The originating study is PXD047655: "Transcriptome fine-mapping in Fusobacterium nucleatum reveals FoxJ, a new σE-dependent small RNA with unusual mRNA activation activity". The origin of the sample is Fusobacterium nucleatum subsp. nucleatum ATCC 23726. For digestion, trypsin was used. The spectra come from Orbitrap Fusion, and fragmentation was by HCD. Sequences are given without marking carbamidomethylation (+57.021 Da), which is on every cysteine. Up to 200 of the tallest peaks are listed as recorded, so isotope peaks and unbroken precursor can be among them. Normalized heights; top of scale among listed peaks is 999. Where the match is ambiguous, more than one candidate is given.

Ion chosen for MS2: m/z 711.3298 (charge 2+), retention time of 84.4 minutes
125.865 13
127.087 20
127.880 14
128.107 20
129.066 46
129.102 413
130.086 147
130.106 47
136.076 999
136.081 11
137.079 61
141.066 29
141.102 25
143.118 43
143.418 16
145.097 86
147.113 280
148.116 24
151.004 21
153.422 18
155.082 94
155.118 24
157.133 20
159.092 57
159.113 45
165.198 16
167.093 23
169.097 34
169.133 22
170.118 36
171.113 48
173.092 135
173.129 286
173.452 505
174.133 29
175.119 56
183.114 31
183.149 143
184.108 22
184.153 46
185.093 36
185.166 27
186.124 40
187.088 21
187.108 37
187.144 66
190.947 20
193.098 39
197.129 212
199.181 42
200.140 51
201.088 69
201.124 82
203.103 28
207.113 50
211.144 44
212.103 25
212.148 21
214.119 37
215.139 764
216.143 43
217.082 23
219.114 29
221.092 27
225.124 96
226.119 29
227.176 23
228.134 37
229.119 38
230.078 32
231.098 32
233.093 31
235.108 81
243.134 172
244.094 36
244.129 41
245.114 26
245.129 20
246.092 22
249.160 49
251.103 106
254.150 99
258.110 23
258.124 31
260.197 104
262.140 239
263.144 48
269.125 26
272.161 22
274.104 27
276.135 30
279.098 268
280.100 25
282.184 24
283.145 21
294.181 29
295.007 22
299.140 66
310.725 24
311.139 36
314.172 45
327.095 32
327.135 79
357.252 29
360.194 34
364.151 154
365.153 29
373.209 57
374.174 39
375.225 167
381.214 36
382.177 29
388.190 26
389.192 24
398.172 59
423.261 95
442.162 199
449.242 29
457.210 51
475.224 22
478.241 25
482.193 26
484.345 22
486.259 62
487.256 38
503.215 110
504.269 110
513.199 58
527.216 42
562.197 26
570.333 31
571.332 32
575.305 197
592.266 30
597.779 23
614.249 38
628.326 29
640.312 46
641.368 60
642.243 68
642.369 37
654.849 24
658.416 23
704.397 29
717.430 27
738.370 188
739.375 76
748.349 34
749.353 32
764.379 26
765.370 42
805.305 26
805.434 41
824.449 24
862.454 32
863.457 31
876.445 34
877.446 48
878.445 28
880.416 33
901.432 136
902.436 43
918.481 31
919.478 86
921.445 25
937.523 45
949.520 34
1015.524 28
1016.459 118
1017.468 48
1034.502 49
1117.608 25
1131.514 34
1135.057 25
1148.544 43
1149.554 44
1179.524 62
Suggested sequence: ELYDYYAEIDK
How sure: very strong, 99%
Runners-up: n/a
Modified residues: none
Backbone bonds with an ion: 9 of 10
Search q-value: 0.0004
Organism: Fusobacterium nucleatum
Measured neutral mass: 1420.645 Da
Order taken from the database: E1-L2
Peak labels: {"129.102": "y1-H2O+", "130.086": "y1-NH3+", "130.106": "y1-H2O+ isotope", "136.076": "imm(Y)", "137.079": "imm(Y) isotope", "147.113": "y1+", "148.116": "y1+ isotope", "215.139": "a2+", "216.143": "a2+ isotope", "225.124": "b2-H2O+", "243.134": "b2+", "244.129": "y2-H2O+", "245.114": "y2-NH3+", "262.140": "y2+", "263.144": "y2+ isotope", "314.172": "int AEI", "364.151": "int YAE", "365.153": "int YAE isotope", "375.225": "y3+", "388.190": "b3-H2O+", "398.172": "int YYA", "442.162": "int YDY", "486.259": "y4-H2O+", "503.215": "b4-H2O+", "504.269": "y4+", "513.199": "int DYYA", "527.216": "int YYAE", "575.305": "y5+", "738.370": "y6+", "739.375": "y6+ isotope", "901.432": "y7+", "902.436": "y7+ isotope", "1016.459": "y8+", "1017.468": "y8+ isotope", "1179.524": "y9+"}